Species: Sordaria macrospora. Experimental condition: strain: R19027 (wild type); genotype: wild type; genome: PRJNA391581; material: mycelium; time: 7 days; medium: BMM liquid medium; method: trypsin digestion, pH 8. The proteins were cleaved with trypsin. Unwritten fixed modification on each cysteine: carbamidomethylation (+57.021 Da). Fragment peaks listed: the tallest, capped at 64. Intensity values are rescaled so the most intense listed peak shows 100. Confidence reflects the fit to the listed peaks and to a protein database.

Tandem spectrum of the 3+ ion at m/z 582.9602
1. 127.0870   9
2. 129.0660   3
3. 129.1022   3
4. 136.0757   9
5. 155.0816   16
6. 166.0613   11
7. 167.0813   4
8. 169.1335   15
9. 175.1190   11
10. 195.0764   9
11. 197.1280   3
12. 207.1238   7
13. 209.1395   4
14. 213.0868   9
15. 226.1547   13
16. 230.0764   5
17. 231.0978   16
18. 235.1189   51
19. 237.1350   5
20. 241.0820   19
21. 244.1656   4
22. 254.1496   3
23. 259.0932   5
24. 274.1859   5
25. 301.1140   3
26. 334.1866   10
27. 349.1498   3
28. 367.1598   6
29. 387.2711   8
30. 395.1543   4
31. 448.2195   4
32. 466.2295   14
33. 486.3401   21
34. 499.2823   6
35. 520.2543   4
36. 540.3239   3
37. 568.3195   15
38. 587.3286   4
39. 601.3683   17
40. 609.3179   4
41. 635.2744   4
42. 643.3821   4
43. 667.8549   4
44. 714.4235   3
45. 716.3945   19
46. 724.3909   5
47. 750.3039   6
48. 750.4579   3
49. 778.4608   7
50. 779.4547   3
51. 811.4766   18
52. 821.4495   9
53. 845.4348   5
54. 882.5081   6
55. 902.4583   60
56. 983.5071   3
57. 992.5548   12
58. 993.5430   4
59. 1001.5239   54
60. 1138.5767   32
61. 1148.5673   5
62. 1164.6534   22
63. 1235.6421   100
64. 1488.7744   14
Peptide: EEGPVPHVGEN(+0.98)DVLVR
ID confidence: secure, 99%
Chemical formula: C75H119N21O27
Matched intensity: 70%
Source protein: Enoyl reductase (ER) domain-containing protein (SMACR_08655, A0A8S8ZHV9)
Position in protein: 25-40
Order not shown by the fragments: G3-P4
Labelled peaks:
127.0870  internal-GP-CO
155.0816  internal-GP
169.1335  internal-PV-CO
175.1190  y1
197.1280  internal-PV
207.1238  internal-PH-CO
209.1395  internal-HV-CO
231.0978  a2
235.1189  internal-PH
237.1350  internal-HV
241.0820  b2-H2O
254.1496  internal-GPV
259.0932  b2
274.1859  y2
334.1866  internal-VPH
387.2711  y3
395.1543  b4-H2O
486.3401  y4
520.2543  internal-PHVGE
587.3286  internal-PVPHVG
601.3683  y5
609.3179  y11-H2O(2+)
635.2744  internal-PHVGEN(+0.98)
667.8549  y12(2+)
716.3945  y6
845.4348  y7
902.4583  y8
983.5071  y9-H2O
1001.5239  y9
1138.5767  y10
1235.6421  y11
1488.7744  y14